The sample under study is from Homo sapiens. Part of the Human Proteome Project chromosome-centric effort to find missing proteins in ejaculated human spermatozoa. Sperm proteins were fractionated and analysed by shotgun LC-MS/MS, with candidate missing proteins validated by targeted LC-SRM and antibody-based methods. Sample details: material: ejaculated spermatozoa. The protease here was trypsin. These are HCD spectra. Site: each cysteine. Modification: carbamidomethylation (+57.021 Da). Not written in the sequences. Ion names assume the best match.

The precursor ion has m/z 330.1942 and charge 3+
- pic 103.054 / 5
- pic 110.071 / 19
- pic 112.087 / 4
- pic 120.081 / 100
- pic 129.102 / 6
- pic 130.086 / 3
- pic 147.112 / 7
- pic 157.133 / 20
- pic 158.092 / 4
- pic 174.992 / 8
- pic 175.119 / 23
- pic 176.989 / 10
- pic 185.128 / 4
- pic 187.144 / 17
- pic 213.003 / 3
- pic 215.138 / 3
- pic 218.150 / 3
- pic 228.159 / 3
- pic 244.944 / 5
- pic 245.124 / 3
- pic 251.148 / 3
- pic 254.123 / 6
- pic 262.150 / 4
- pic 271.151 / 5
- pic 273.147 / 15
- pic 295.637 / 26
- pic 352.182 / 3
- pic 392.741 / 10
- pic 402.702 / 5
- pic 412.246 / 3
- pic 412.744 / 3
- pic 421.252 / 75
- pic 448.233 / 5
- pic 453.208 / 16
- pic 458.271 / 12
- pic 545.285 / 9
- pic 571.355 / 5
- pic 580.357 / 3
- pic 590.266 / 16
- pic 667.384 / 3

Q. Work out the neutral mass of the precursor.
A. Take the m/z, subtract 1.00728, multiply what remains by 3, and you get 987.561 Da.

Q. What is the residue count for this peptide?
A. Number of residues: 9.

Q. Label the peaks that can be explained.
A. 120.081 (immonium F) | 421.252 (y8(2+)) | 175.119 (y1) | 458.271 (y4) | 392.741 (y7(2+)) | 571.355 (y5) | 271.151 (internal GGR) | 262.150 (y2) | 112.087 (immonium R-17) | 158.092 (y1-17) | 245.124 (y2-17) | 412.246 (y8-18(2+))

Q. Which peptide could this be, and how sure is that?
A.
1. FGGRLPVSR [high]

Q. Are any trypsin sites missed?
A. 1; cleavage was missed after R4.

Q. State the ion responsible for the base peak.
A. Ion: immonium F. m/z: 120.081. Corresponds to the immonium ion of phenylalanine.

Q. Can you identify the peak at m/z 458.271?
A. The ion y4 gives the peak at m/z 458.271; it corresponds to the last 4 residues (PVSR), charge 1+.

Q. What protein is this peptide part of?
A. Uncharacterized protein C16orf95 (C16orf95, Q9H693), residues 84 to 92.